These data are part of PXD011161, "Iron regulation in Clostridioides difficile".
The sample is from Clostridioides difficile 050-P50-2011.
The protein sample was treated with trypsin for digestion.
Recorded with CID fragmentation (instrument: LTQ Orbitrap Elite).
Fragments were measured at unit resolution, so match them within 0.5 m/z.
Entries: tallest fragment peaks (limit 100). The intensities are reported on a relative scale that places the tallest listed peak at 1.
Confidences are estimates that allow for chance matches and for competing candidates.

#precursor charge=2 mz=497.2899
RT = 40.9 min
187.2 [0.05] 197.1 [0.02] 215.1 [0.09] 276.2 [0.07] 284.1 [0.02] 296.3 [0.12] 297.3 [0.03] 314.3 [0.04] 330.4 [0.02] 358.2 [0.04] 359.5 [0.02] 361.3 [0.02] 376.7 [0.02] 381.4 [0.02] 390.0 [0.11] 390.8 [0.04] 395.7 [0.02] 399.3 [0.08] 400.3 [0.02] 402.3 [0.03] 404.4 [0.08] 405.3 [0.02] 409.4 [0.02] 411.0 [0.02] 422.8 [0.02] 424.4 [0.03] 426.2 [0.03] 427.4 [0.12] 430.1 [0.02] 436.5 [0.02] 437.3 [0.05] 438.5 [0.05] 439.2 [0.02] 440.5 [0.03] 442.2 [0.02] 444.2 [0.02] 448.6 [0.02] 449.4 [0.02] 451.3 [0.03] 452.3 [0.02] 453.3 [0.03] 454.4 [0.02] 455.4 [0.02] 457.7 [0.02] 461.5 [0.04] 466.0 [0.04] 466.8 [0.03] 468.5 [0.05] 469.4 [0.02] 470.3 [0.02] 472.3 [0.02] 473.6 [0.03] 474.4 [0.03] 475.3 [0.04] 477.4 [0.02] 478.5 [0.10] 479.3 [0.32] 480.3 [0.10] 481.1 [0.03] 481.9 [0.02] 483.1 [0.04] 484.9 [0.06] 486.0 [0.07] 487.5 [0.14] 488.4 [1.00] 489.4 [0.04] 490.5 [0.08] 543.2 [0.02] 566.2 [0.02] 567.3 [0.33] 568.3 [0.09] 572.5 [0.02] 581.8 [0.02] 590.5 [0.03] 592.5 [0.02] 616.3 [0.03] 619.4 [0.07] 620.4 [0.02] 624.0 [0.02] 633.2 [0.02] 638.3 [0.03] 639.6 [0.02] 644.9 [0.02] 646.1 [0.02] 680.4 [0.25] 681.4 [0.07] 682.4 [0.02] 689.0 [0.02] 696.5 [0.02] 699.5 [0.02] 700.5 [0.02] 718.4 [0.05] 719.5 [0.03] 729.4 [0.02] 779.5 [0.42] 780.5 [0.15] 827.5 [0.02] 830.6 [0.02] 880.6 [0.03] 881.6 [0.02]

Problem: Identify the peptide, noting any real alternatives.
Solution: ITVLYQTR
Confidence: very strong, 99%

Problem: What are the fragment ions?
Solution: 276.2 (y2); 404.4 (y3); 567.3 (y4); 680.4 (y5); 779.5 (y6); 215.1 (b2); 314.3 (b3); 427.4 (b4); 590.5 (b5); 718.4 (b6); 197.1 (b2-H2O); 296.3 (b3-H2O); 409.4 (b4-H2O); 700.5 (b6-H2O); 187.2 (a2); 399.3 (a4); 488.4 (prec-H2O^2); 405.3 (y3 isotope); 568.3 (y4 isotope); 681.4 (y5 isotope); 719.5 (b6 isotope); 780.5 (y6 isotope)

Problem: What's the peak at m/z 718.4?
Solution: m/z 718.4 represents b6, namely the first 6 residues (ITVLYQ), charge 1+.

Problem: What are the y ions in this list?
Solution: y2, y3, y4, y5 and y6.

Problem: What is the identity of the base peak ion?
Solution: m/z: 488.4 | Ion: prec-H2O^2 | Description: the whole peptide after loss of water